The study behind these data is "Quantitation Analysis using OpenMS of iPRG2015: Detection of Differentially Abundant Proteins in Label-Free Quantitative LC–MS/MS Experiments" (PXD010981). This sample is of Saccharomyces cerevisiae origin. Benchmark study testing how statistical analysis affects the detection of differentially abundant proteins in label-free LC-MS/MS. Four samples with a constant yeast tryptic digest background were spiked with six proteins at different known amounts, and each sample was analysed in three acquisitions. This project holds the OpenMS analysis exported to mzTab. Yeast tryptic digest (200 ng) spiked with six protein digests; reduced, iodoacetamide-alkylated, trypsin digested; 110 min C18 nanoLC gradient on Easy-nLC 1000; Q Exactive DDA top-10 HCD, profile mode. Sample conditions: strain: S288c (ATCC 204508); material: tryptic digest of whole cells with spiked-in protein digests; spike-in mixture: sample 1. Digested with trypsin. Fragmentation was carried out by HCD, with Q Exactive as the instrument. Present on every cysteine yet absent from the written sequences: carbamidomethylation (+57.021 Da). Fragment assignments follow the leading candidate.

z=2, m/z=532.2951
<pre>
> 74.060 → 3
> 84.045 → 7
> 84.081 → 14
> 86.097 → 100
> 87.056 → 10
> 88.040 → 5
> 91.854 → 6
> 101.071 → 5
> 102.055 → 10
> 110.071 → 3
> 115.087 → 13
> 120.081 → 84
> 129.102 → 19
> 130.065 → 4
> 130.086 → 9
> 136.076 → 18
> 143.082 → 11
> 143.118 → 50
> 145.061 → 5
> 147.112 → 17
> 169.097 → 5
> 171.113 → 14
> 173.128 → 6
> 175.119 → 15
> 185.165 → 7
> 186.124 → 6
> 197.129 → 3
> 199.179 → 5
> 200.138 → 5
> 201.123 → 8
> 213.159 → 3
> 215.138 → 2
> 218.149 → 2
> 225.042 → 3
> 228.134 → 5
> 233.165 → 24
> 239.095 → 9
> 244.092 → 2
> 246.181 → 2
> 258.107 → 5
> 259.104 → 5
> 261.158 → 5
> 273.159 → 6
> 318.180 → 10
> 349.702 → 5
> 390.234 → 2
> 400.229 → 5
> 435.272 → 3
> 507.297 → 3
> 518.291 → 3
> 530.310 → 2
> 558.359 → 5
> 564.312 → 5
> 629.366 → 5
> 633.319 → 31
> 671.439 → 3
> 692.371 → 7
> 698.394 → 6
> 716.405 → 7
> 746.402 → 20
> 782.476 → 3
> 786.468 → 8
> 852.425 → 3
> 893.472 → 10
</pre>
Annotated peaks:
imm Q-NH3: 84.045
imm K-NH3: 84.081
imm L/I: 86.097
imm D: 88.040
imm Q: 101.071
imm F: 120.081
y1-H2O: 129.102
y1-NH3: 130.086
a2: 143.118
int. SG: 145.061
y1: 147.112
b2: 171.113
int. LF-CO: 233.165
int. DQ: 244.092
y2: 246.181
int. LF: 261.158
b3: 318.180
y4: 390.234
y5: 518.291
y6: 633.319
y7: 746.402
y8: 893.472
Best hit: GLFIDQSGVK
Estimated probability: 0.90
Other possibilities: none
Chemical formula: C48H78N12O15
Calculated mass: 1062.5710 Da
Precursor mass error: +4.4 ppm
Backbone bonds with an ion: 7 of 9
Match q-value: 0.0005
Species: Saccharomyces cerevisiae
Precursor neutral mass: 1062.576 Da
Residues the ladder does not order: G1-L2, S7-G8